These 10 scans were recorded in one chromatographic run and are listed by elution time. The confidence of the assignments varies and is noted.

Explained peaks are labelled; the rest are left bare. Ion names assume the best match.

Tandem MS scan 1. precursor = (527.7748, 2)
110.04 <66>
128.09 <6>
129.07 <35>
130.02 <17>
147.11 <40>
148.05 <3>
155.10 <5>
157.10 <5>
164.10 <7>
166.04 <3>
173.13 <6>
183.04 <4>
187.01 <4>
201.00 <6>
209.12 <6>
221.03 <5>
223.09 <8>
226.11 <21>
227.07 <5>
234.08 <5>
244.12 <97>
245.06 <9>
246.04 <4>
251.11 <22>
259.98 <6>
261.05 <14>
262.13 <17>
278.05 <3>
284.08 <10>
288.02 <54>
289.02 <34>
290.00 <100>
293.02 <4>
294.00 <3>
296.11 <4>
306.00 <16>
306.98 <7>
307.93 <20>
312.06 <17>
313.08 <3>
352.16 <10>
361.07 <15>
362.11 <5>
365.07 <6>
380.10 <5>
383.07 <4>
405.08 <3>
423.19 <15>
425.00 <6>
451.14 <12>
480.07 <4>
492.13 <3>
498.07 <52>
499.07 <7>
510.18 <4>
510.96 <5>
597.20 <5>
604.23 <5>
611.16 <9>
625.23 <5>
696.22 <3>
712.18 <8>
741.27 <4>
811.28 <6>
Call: not identified
Precursor neutral mass: 1053.535 Da

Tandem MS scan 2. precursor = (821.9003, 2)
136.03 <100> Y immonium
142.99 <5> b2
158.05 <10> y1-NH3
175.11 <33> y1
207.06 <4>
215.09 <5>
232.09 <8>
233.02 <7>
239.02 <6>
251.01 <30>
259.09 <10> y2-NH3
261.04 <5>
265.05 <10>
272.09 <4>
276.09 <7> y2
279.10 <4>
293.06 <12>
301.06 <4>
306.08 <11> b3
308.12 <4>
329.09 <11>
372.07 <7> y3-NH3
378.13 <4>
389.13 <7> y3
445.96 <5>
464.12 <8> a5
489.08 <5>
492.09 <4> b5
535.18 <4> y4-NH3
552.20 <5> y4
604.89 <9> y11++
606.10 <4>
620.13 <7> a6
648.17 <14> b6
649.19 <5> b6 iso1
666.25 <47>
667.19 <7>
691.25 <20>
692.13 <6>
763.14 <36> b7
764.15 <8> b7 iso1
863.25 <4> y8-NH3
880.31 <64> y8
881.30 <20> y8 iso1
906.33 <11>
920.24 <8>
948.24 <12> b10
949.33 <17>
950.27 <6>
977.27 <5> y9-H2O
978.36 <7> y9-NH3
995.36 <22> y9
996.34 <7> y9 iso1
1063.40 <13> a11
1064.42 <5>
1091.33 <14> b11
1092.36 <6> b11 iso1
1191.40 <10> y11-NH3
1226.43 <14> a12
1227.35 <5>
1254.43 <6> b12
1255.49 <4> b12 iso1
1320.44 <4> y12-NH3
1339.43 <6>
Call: AAYEGRDGGAE[Methyl]YLTR
Estimated probability: 0.90
Mods: methylation on E11; Theoretical neutral mass: 1641.7747 Da; Explained intensity: 65%; Precursor neutral mass: 1641.786 Da

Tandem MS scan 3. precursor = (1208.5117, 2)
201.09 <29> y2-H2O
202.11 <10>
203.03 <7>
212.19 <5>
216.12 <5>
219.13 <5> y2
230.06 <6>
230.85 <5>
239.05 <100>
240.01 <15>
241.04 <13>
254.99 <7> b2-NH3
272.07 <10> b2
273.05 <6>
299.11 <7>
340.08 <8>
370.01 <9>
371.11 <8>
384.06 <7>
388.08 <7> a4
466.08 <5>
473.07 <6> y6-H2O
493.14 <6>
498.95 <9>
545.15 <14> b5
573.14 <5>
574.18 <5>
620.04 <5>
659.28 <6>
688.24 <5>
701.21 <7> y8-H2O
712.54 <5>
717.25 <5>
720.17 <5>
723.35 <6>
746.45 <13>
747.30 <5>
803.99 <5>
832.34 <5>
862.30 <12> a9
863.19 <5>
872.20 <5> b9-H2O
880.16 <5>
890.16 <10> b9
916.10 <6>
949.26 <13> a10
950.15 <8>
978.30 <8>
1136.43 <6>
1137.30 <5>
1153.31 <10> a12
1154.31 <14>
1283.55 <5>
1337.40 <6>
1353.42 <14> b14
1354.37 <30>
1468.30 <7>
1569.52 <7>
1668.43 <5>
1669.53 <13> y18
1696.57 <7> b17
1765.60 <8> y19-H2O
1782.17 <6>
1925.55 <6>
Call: DRSGESNGSSGFGDNTQLDSGGAEA picked at isotope +1
Estimated probability: 0.80
Close rivals: DRSGESN[Deamidated]GSSGFGDNTQLDSGGAEA, probability 0.05
Precursor neutral mass: 2415.009 Da (M+1 peak)

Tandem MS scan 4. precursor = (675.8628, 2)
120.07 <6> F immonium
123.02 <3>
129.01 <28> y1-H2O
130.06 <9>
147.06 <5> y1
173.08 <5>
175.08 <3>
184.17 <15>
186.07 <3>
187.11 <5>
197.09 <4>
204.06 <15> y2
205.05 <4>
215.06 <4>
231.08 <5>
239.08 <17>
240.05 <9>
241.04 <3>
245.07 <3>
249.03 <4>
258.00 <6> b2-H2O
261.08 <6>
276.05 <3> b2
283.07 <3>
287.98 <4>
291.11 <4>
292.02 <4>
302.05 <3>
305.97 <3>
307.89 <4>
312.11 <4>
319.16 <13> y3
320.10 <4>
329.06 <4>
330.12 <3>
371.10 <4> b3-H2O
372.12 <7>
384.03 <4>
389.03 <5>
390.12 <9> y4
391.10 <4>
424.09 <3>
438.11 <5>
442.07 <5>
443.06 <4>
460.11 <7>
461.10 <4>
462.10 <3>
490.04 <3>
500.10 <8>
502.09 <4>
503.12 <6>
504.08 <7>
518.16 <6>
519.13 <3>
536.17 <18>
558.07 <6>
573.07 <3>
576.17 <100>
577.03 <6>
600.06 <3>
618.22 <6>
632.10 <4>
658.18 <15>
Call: KFLMQEAIAN[Deamidated]GK
Estimated probability: 0.98
Mods: deamidation on N10; Theoretical neutral mass: 1349.7013 Da; Explained intensity: 18%; Precursor neutral mass: 1349.711 Da

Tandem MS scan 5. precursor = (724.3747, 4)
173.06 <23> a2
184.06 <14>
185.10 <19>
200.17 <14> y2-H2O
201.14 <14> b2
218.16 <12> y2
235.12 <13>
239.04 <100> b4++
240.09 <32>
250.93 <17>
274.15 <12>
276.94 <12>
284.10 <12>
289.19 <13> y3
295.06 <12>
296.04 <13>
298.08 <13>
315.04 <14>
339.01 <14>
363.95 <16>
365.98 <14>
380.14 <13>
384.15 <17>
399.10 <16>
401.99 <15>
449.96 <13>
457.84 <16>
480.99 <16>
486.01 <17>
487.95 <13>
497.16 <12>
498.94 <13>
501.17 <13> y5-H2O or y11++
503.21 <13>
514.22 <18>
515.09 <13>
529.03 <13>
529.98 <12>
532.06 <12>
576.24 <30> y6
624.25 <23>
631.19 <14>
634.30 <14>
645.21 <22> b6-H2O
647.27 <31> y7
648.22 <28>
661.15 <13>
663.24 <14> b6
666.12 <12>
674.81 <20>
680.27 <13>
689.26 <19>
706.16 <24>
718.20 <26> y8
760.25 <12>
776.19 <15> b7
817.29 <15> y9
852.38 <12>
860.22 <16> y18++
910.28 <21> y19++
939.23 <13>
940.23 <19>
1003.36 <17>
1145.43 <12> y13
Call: LSM[Oxidation]ESVLVTVTATM[Dioxidation]THGSALVAAGTEAAK
Estimated probability: 0.35
Precursor neutral mass: 2893.470 Da

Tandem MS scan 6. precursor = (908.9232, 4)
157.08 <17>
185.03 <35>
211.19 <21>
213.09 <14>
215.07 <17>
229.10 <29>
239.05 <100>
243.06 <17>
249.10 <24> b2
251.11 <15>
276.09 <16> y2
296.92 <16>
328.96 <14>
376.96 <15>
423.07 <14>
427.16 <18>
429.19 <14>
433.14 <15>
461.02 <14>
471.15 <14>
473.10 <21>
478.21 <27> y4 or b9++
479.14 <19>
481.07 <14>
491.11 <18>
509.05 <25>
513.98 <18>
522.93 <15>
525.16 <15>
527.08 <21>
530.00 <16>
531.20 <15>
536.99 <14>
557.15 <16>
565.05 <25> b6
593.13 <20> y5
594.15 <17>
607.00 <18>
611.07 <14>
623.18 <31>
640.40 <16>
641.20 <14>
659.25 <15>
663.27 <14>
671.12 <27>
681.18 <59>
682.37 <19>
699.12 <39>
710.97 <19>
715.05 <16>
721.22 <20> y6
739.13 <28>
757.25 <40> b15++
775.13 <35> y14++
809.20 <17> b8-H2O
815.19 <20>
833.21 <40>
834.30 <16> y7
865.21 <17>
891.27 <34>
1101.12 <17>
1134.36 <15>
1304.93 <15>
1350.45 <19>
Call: M[Oxidation]TSGGDDFKNTGATLYYDETVSEADIIKDMATR picked at isotope +1
Estimated probability: 0.75
Precursor neutral mass: 3631.664 Da (M+1 peak)

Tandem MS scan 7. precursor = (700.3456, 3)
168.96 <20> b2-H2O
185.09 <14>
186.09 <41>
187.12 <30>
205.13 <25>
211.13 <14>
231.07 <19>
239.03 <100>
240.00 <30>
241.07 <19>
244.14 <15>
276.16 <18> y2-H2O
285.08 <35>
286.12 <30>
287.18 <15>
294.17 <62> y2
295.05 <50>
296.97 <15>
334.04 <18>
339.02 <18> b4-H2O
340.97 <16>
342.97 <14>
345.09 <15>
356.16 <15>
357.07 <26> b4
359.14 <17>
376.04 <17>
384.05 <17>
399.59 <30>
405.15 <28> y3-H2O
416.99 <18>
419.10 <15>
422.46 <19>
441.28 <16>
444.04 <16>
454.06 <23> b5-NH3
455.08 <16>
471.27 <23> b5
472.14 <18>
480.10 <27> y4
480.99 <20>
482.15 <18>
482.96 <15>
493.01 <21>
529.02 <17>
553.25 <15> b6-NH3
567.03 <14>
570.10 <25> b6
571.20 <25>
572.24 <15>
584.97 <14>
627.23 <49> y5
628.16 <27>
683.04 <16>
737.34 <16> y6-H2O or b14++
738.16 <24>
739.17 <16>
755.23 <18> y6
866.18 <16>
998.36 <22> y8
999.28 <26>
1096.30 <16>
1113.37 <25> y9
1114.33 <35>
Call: ADVANVVGFIDDQQFGEFK
Estimated probability: 0.99
Mods: none; Theoretical neutral mass: 2098.0007 Da; Explained intensity: 28%; Precursor neutral mass: 2098.015 Da

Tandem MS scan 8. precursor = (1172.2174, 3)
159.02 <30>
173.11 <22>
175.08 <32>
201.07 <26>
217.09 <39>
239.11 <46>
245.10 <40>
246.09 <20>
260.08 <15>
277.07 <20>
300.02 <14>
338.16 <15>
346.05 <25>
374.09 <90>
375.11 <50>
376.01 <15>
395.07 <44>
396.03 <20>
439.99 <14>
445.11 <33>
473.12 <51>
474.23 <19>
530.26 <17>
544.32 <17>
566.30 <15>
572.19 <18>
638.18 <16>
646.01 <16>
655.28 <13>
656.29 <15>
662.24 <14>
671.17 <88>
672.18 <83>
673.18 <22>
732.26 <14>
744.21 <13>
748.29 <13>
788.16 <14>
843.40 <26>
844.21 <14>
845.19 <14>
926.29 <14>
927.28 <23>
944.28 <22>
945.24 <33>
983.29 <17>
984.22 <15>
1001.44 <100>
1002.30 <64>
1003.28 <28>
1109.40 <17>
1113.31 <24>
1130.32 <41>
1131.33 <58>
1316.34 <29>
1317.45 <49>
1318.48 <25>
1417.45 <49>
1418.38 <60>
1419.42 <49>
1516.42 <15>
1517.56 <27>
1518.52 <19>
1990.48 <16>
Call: unidentified
Precursor neutral mass: 3513.630 Da

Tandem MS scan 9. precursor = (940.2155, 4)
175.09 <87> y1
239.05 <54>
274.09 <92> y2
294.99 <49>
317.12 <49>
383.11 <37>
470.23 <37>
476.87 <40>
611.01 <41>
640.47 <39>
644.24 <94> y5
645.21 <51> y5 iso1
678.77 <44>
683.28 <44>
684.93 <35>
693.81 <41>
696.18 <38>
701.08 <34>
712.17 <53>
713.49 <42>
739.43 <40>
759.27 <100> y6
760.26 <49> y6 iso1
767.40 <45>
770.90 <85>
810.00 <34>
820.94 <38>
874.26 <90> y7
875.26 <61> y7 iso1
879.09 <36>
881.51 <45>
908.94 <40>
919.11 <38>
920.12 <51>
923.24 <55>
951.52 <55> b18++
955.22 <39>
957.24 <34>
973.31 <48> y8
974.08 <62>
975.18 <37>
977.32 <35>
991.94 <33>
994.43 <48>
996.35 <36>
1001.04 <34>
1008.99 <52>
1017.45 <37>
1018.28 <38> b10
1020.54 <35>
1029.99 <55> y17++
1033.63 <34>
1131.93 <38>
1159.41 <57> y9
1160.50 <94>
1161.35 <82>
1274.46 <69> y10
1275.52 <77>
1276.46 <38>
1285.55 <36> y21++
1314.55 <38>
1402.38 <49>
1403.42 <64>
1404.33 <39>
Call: VSFM[Oxidation]HGGTNAIGTSHWSDLVQIKDWVDDQIEVR picked at isotope +1
Estimated probability: 0.90
Close rivals: VSFM[Oxidation]HGGTNAIGTSHWSDLVQIKDWVDDQ[Deamidated]IEVR, probability 0.05
Mods: oxidation on M4; Theoretical neutral mass: 3755.8002 Da; Explained intensity: 31%; Precursor neutral mass: 3756.833 Da (M+1 peak)

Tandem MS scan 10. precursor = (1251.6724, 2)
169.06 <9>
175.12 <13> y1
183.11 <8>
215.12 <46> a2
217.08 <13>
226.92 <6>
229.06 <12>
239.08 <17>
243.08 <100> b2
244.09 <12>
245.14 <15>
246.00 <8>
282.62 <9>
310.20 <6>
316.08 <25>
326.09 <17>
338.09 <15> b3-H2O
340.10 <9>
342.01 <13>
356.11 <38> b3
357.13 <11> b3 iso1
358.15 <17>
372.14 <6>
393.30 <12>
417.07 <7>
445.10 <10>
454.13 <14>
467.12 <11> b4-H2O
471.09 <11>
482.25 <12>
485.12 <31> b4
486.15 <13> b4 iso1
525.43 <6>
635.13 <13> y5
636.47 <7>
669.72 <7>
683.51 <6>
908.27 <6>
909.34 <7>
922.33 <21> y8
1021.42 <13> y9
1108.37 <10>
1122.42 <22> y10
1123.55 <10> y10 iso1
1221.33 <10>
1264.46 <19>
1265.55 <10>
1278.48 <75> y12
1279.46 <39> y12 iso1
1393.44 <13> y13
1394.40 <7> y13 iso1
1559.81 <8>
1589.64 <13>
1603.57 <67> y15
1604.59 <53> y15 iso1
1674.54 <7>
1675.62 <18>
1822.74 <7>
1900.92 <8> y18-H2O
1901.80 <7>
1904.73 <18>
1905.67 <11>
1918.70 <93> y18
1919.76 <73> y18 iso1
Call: EIIEVPFAPLDGVTVASEVE[Methyl]AFR
Estimated probability: 0.80
Close rivals: EIIEVPFAPLDGVTVASE[Methyl]VEAFR, probability 0.05
Precursor neutral mass: 2501.330 Da

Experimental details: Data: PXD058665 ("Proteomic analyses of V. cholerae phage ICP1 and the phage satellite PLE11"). The study's record names Vibrio cholerae O1 biovar El Tor str. N16961 and Vibrio phage ICP1_2006_E. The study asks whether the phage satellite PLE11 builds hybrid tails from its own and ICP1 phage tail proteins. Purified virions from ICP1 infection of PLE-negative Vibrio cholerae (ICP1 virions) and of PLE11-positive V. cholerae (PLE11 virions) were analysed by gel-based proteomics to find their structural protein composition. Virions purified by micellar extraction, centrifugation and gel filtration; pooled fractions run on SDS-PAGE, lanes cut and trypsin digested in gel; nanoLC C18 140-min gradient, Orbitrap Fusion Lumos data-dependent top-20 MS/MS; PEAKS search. Recorded for this sample: strain: ICP1_2006_Dha_E deltaCRISPR deltacas2-3; material: purified ICP1 virions; genotype: PLE-negative host; treatment: infection with ICP1_2006_Dha_E deltaCRISPR deltacas2-3 at MOI 2.5. Proteolysis was carried out with trypsin. Mass spectrometer: Orbitrap Fusion Lumos. Fragmentation method: HCD. Expect fragment mass errors of up to 0.5 m/z.